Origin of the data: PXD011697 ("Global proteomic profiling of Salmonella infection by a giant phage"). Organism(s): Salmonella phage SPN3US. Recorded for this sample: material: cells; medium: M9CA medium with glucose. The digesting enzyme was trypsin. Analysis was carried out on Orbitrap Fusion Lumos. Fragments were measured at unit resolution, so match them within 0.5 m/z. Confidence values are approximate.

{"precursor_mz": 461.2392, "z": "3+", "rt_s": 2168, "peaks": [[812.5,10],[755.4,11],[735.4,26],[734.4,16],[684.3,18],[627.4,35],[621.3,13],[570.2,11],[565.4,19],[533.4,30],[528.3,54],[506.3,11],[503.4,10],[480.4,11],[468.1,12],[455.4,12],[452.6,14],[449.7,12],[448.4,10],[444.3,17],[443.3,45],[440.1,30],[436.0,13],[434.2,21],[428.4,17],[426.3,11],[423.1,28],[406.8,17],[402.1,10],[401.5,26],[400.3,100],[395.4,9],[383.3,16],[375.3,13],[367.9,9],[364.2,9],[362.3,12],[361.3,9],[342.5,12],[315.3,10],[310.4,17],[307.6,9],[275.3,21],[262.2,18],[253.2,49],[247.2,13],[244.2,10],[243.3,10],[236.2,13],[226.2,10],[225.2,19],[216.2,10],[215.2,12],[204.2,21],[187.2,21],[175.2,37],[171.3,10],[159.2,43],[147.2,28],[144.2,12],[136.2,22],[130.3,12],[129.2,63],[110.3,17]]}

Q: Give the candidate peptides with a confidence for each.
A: DHGLM[+15.9949]NAVKPQR
Reliability: very high, 99%

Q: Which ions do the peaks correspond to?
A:
110.3 imm H
175.2 y1
253.2 b2
383.3 y3-NH3
400.3 y3
401.5 y3+i
406.8 y7²⁺
480.4 y8²⁺
528.3 y4
565.4 y10²⁺
570.2 b5
627.4 y5
684.3 b6
755.4 b7
812.5 y7

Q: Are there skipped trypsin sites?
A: There are none.

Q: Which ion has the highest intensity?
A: The ion y3 gives the peak at m/z 400.3; it corresponds to the last 3 residues (PQR), charge 1+.

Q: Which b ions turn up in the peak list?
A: b2, b5, b6 and b7.